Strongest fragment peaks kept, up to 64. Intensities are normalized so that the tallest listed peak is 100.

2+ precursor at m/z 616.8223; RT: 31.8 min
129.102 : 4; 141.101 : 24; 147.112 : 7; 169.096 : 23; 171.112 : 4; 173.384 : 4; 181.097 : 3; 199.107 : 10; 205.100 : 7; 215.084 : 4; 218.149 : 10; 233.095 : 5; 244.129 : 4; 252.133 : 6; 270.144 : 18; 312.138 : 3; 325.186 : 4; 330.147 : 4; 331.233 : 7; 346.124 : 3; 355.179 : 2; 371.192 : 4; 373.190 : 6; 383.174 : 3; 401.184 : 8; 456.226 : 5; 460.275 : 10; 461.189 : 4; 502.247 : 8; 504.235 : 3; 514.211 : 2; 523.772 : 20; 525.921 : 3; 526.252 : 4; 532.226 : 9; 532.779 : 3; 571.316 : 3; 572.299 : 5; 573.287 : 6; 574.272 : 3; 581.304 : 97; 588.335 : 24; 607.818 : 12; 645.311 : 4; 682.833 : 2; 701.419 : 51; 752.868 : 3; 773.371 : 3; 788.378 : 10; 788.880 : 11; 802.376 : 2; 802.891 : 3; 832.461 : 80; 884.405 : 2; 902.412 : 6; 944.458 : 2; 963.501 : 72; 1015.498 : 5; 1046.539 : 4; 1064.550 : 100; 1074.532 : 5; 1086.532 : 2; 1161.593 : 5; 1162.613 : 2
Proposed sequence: APTMMIQELAK (confident, 99%)
Mods: none
Elemental formula: C53H93N13O16S2
Theoretical neutral mass: 1231.6305 Da
Precursor error: -0.3 ppm
Backbone bonds with an ion: 10 of 10
Species: Ferrimicrobium acidiphilum
Order taken from the database: none
Fragment assignments: [(147.112, "y1"), (218.149, "y2"), (331.233, "y3"), (460.275, "y4"), (588.335, "y5"), (701.419, "y6"), (832.461, "y7"), (963.501, "y8"), (1064.550, "y9"), (532.779, "y9++"), (1161.593, "y10"), (581.304, "y10++"), (169.096, "b2"), (270.144, "b3"), (401.184, "b4"), (532.226, "b5"), (645.311, "b6"), (773.371, "b7"), (902.412, "b8"), (1015.498, "b9"), (1086.532, "b10"), (129.102, "y1-H2O"), (571.316, "y5-NH3"), (1046.539, "y9-H2O"), (523.772, "y9-H2O++"), (572.299, "y10-H2O++"), (252.133, "b3-H2O"), (383.174, "b4-H2O"), (514.211, "b5-H2O"), (884.405, "b8-H2O"), (141.101, "a2"), (373.190, "a4"), (607.818, "precursor-H2O++"), (171.112, "internal PT-CO"), (181.097, "internal PT-H2O"), (199.107, "internal PT"), (205.100, "internal TM-CO"), (215.084, "internal TM-H2O"), (233.095, "internal TM"), (312.138, "internal PTM-H2O"), (330.147, "internal PTM"), (371.192, "internal IQE"), (461.189, "internal PTMM"), (574.272, "internal PTMMI")]

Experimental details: The sample originates from Ferrimicrobium acidiphilum DSM 19497. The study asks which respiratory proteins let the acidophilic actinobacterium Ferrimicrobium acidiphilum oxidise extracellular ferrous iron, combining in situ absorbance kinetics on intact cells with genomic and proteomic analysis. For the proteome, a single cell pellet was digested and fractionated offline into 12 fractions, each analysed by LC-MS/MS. The sample: strain: DSM 19497; material: cells. The digestion used trypsin. Instrument and fragmentation method: Orbitrap Fusion, HCD.